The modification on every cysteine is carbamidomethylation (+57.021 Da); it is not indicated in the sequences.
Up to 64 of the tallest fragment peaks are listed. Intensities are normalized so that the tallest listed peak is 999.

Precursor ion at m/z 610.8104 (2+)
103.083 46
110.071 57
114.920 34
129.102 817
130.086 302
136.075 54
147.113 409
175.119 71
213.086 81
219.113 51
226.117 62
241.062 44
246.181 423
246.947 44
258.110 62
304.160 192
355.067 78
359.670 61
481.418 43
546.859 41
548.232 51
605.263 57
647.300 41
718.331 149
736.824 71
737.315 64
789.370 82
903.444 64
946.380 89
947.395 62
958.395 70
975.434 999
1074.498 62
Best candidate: RMMEVAAADVK [0.99]
Elemental formula: C50H89N15O16S2 | Theoretical neutral mass: 1219.6053 Da | Precursor mass error: +0.8 ppm | Intensity explained: 73% | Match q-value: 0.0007
Ion assignments: y1-H2O+ (129.102), y1-NH3+ (130.086), y1+ (147.113), y2+ (246.181), int. AAD (258.110), b6++ (359.670), b4+ (548.232), b5+ (647.300), b6+ (718.331), b7+ (789.370), b9-NH3+ (958.395), b9+ (975.434), b10+ (1074.498)

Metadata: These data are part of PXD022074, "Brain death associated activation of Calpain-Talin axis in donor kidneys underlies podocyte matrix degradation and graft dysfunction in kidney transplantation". The specimen is from Homo sapiens. Conditions of this sample: run type: fraction series; material: kidney cortex biopsy, pooled; fraction: gel slice 13. Enzymatic digestion was performed using trypsin. Instrument | Q Exactive HF.